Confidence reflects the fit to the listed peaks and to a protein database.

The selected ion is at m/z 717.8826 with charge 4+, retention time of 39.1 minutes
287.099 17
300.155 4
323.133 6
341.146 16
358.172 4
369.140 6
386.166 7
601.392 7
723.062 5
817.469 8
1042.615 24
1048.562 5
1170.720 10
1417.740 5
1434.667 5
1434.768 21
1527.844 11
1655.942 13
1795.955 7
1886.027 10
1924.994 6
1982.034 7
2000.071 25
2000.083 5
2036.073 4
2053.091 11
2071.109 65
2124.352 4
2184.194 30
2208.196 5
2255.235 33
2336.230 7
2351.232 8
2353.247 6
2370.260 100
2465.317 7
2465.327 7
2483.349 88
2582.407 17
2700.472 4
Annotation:
y5+ 601.392
y7+ +TD 817.469
y9+ +PK 1042.615
y10+ +K 1170.720
y14+ 1527.844
y15+ +K 1655.942
y17+ +TE 1886.027
y18+ +N 2000.071
y19+ +A 2071.109
y20+ +I 2184.194
y21+ +A 2255.235
y22+ +D 2370.260
y23+ +I 2483.349
y24+ +V 2582.407
b3+ +GND 287.099
b4+ +V 386.166
y19-H2O+ 2053.091
y22-NH3+ 2353.247
y23-H2O+ 2465.327
b4-NH3+ 369.140
a4+ 358.172
int IDA 300.155
Top candidate: GNDVIDAIANTEKGANDKPKTDIVLEK (99%)
Modified residues: none
Precursor error: +4.8 ppm
Bonds covered: 14 of 26
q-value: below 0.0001
Measured neutral mass: 2867.501 Da
Residues the ladder does not order: G1-D3, T11-E12, G14-D17, P19-K20, T21-D22, I23-K27

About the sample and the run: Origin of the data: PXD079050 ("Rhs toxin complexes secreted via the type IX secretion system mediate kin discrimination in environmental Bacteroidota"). Organism(s): Chryseobacterium nematophagum. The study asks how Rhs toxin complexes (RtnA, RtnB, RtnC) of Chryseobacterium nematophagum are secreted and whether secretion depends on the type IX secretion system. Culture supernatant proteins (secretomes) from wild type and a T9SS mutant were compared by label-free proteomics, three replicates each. For digestion, trypsin was used. Tandem mass spectra were obtained on timsTOF HT.